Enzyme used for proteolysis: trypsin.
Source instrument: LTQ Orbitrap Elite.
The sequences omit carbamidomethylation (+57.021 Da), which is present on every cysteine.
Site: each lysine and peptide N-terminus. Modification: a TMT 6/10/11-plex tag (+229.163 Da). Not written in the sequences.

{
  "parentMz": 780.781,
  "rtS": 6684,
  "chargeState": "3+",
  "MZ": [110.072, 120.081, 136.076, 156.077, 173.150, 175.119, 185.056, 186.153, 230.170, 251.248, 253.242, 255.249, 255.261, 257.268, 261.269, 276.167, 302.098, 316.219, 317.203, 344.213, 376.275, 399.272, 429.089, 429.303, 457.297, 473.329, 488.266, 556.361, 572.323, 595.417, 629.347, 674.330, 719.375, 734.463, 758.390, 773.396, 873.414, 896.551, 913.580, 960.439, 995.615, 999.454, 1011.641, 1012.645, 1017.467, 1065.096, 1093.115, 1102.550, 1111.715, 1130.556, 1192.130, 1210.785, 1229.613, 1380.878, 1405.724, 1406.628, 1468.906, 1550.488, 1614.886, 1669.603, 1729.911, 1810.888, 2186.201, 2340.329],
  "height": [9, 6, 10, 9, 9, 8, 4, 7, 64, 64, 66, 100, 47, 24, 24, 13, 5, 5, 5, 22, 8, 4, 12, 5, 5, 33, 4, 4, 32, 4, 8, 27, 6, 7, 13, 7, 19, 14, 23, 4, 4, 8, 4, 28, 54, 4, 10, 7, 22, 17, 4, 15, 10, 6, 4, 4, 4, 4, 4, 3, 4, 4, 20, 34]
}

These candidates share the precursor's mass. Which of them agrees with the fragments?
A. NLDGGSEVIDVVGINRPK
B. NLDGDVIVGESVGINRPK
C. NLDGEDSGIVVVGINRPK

C - NLDGEDSGIVVVGINRPK. Matched b and y ions stand at 12 for A, 8 for B and 19 for C.

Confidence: almost certain
Peaks accounted for: y1+ (376.275); y2+ (473.329); y6+ (913.580); y7+ (1012.645); y8+ (1111.715); y8++ (556.361); y9+ (1210.785); y11+ (1380.878); y12++ (734.463); b1+ (344.213); b2+ (457.297); b3+ (572.323); b4+ (629.347); b5+ (758.390); b6+ (873.414); b7+ (960.439); b8+ (1017.467); b9+ (1130.556); b10+ (1229.613); y6-NH3+ (896.551); y7-NH3+ (995.615); b8-H2O+ (999.454); a1+ (316.219); a2+ (429.303); a9+ (1102.550); precursor+ (2340.329); internal-DGE (302.098); tag ion (230.170)